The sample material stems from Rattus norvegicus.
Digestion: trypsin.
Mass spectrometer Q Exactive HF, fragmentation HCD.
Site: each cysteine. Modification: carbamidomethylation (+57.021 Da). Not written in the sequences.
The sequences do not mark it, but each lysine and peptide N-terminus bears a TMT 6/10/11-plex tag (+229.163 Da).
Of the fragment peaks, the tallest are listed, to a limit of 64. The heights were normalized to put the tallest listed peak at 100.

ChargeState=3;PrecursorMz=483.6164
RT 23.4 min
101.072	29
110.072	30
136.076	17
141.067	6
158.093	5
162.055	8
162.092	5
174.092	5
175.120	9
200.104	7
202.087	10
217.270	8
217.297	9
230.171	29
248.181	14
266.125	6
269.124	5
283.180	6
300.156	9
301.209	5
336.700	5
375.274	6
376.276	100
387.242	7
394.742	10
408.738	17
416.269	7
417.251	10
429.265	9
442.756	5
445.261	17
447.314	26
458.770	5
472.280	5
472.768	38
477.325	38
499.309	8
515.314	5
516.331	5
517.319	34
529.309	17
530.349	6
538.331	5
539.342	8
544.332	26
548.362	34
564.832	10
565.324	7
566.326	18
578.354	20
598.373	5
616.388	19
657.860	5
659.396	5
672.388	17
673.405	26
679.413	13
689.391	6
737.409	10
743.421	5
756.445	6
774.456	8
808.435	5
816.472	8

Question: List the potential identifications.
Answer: {"ASGVQAQMAK": "confident"}

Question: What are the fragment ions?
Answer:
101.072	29 imm. Q
110.072	30 n/a
136.076	17 n/a
141.067	6 n/a
158.093	5 n/a
162.055	8 n/a
162.092	5 n/a
174.092	5 n/a
175.120	9 n/a
200.104	7 n/a
202.087	10 n/a
217.270	8 n/a
217.297	9 n/a
230.171	29 whole tag
248.181	14 n/a
266.125	6 n/a
269.124	5 n/a
283.180	6 n/a
300.156	9 n/a
301.209	5 b1
336.700	5 n/a
375.274	6 n/a
376.276	100 y1
387.242	7 n/a
394.742	10 n/a
408.738	17 n/a
416.269	7 n/a
417.251	10 n/a
429.265	9 n/a
442.756	5 n/a
445.261	17 b3
447.314	26 y2
458.770	5 n/a
472.280	5 n/a
472.768	38 n/a
477.325	38 n/a
499.309	8 n/a
515.314	5 n/a
516.331	5 n/a
517.319	34 n/a
529.309	17 n/a
530.349	6 n/a
538.331	5 n/a
539.342	8 n/a
544.332	26 b4
548.362	34 n/a
564.832	10 n/a
565.324	7 n/a
566.326	18 n/a
578.354	20 y3
598.373	5 n/a
616.388	19 n/a
657.860	5 n/a
659.396	5 n/a
672.388	17 b5
673.405	26 n/a
679.413	13 n/a
689.391	6 y4-NH3
737.409	10 n/a
743.421	5 b6
756.445	6 n/a
774.456	8 n/a
808.435	5 n/a
816.472	8 n/a

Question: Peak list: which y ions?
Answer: y1, y2 and y3.

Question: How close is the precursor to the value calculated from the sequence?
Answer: The calculated m/z is 483.6147, so the error is +3.5 ppm.